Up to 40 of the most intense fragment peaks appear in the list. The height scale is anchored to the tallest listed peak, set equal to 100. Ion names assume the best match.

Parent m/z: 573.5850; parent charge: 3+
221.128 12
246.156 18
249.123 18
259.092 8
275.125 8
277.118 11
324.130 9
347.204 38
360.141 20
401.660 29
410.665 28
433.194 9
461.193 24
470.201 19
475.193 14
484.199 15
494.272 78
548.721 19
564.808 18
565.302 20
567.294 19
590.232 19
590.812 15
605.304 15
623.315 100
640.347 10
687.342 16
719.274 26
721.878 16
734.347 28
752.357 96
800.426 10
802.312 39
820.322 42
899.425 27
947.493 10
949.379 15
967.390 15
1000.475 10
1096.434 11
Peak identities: y2 246.156, y3 347.204, y4 494.272, y5 623.315, y6 752.357, y7 899.425, y8 1000.475, b3 324.130, b4 461.193, b5 590.232, b6 719.274, b6^2 360.141, b7 820.322, b7^2 410.665, b8 967.390, b8^2 484.199, b9 1096.434, b9^2 548.721, y5-18 605.304, y6-18 734.347, b7-18 802.312, b7-18^2 401.660, b8-18 949.379, b8-18^2 475.193, a4 433.194, int(TF-28) 221.128, int(TF) 249.123, int(EE) 259.092, int(HH) 275.125, int(FE) 277.118
Likeliest peptide: GEHHEETFEEFTAR (0.99)
Molecular formula: C74H103N21O27; Calculated monoisotopic mass: 1717.7332 Da; Precursor error: -0.0 ppm; Share of listed intensity explained: 84%; Cleavages seen: 10 of 13; Protein: Cytochrome c oxidase subunit 6, mitochondrial (CTHT_0028390, G0S7J7); Position in protein: 47-60; Species: Chaetomium thermophilum; Precursor neutral mass: 1717.733 Da; Termini: one end was not made by the enzyme

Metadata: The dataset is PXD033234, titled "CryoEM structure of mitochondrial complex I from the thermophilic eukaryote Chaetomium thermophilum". Sample source (organism): Thermochaetoides thermophila. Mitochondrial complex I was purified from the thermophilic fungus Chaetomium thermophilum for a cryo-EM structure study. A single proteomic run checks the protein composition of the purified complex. Sample conditions: material: purified mitochondrial complex I. The peptides result from digestion with trypsin. The instrument was Orbitrap Fusion Lumos, and the fragmentation method was HCD.